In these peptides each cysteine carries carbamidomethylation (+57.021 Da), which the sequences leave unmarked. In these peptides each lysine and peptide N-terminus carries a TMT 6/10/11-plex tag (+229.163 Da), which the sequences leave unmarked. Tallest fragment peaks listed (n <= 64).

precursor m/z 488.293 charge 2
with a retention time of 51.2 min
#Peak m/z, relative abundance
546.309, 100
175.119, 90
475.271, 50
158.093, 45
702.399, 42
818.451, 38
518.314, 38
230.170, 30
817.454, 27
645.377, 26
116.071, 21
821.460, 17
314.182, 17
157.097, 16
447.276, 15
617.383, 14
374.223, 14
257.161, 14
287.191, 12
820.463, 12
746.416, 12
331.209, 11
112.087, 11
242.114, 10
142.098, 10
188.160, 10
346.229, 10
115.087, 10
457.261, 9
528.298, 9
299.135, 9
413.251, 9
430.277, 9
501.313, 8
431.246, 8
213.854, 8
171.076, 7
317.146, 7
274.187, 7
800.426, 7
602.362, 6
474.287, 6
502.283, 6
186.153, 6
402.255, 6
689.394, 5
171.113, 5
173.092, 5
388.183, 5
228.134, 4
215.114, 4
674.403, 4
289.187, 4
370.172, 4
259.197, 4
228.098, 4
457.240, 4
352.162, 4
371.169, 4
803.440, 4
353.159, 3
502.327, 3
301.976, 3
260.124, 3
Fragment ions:
mz,ion
112.087,immonium R-NH3
157.097,internal VG
158.093,y1-NH3
171.113,internal AV
173.092,internal TA
175.119,y1
228.134,internal AVG
230.170,cleaved tag
242.114,internal STA-H2O
257.161,y2-NH3
259.197,a1
260.124,internal STA
274.187,y2
287.191,b1
314.182,y3-NH3
331.209,y3
346.229,a2
374.223,b2
413.251,y4-NH3
430.277,y4
447.276,a3
457.261,b3-H2O
475.271,b3
501.313,y5
518.314,a4
528.298,b4-H2O
546.309,b4
602.362,y6
617.383,a5
645.377,b5
674.403,a6
689.394,y7
702.399,b6
Best hit: GSTAVGVR
Estimated confidence: 99%
Alternatives: none close
Mods: only the fixed ones; Formula: C38[13C]4H75N12[15N]O13; Backbone bonds with an ion: 7 of 7; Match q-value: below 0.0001

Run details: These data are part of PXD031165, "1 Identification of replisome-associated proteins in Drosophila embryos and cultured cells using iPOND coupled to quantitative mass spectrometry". Species of origin: Drosophila melanogaster. Experimental condition: material: whole embryos; time: 3-5 h after egg laying (post-MZT); extract: iPOND streptavidin pull-down of EdU-labelled nascent chromatin; multiplexed conditions: EdU pulse and thymidine chase replicates. Cleaved with trypsin. Peptide fragmentation: HCD.